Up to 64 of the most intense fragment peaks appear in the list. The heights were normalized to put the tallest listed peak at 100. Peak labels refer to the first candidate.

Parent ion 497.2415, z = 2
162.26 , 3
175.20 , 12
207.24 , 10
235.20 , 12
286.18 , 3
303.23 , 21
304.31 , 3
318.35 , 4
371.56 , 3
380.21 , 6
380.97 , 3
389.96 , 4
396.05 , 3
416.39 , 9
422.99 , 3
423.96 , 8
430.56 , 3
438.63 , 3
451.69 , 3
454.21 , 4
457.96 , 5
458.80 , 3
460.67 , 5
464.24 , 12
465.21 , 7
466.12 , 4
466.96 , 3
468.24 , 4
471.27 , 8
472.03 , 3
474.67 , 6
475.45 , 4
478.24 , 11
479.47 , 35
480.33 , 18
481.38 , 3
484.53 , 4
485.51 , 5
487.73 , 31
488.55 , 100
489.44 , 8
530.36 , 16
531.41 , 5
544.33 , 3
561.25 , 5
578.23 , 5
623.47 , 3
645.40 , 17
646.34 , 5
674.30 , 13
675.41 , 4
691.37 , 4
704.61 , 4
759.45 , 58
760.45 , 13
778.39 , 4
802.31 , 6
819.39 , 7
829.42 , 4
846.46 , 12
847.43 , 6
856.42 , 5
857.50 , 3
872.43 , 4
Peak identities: 175.20 [y1]; 207.24 [a2]; 235.20 [b2]; 286.18 [y2-NH3]; 303.23 [y2]; 416.39 [y3]; 464.24 [b4]; 488.55 [precursor-H2O^2]; 530.36 [y4]; 531.41 [y4 M+1]; 561.25 [b5-NH3]; 578.23 [b5]; 645.40 [y5]; 646.34 [y5 M+1]; 674.30 [b6-NH3]; 675.41 [b6-NH3 M+1]; 691.37 [b6]; 759.45 [y6]; 760.45 [y6 M+1]; 802.31 [b7-NH3]; 819.39 [b7]; 829.42 [y7-NH3]; 846.46 [y7]; 847.43 [y7 M+1]
Assignment: FSNDNIQR 99%
PTMs: none
Elemental formula: C41H64N14O15
Calculated mass: 992.4676 Da
Explained intensity: 59%
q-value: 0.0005
Residues whose order the peaks leave open: none

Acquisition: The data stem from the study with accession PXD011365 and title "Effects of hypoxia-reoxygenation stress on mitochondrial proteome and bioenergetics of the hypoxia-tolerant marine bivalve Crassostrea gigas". Species of origin: Magallana gigas. Gill mitochondria isolated; total proteins separated by 1D PAGE and in-gel trypsin digested (LTQ Orbitrap Classic), or phosphoproteins enriched with Pro-Q Diamond, short 1D PAGE cleanup, in-gel digestion, StageTips; C18 nanoLC, data-dependent CID MS/MS on LTQ Orbitrap Velos. The sample: material: gill mitochondria. The enzyme used for digestion was trypsin. The method of fragmentation was CID. Fragment masses are of low resolution, good to about 0.5 m/z.